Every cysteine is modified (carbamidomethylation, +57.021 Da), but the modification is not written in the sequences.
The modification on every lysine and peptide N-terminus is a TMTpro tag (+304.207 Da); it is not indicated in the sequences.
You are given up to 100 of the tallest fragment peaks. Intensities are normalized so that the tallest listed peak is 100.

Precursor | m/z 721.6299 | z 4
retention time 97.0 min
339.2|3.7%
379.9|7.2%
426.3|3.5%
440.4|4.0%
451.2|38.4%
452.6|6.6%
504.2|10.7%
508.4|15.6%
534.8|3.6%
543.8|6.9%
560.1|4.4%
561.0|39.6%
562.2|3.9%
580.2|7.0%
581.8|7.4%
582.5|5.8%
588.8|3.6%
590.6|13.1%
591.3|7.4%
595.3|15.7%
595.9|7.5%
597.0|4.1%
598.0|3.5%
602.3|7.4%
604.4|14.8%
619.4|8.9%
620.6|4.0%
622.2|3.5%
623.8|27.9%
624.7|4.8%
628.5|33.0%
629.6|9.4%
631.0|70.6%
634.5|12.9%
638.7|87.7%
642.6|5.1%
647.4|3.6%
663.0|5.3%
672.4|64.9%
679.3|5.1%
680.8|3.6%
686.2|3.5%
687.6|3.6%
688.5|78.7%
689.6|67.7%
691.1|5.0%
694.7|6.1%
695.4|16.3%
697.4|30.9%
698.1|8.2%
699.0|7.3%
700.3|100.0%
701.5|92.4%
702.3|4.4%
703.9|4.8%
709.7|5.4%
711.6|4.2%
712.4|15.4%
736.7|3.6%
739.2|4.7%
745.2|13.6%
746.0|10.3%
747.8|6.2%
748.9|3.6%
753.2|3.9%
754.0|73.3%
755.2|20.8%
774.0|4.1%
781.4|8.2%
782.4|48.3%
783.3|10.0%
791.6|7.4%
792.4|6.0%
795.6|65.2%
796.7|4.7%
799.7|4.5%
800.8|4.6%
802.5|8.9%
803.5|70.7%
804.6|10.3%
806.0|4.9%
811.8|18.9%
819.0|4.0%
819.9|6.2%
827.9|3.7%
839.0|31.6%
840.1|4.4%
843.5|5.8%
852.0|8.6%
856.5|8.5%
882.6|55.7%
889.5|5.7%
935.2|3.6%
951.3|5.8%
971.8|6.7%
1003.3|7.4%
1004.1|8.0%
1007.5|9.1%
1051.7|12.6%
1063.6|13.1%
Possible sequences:
- TGVGYPQLSAVMECADAAHGLK - 99%
Mods: only the fixed ones
Chemical formula: C113[13C]14H205N29[15N]4O38S2
Error: -0.4 ppm
Backbone bonds with an ion: 11 of 21
Protein's organism: Homo sapiens
Annotation:
451.2 y1
508.4 y7^2
604.4 y3-NH3 or b9^2
619.4 b4
688.5 y10^2
754.0 y11^2
782.4 b5
783.3 b5 iso1
803.5 y12^2
839.0 y13^2
882.6 y14^2
1007.5 b7
1051.7 y17^2
1063.6 b18^2

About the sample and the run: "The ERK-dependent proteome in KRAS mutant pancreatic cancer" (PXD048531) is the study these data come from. Taxon: Homo sapiens. Peptides were produced with trypsin as the protease. The measurements used Orbitrap Fusion Lumos as the mass spectrometer and CID for fragmentation. Expect fragment mass errors of up to 0.5 m/z.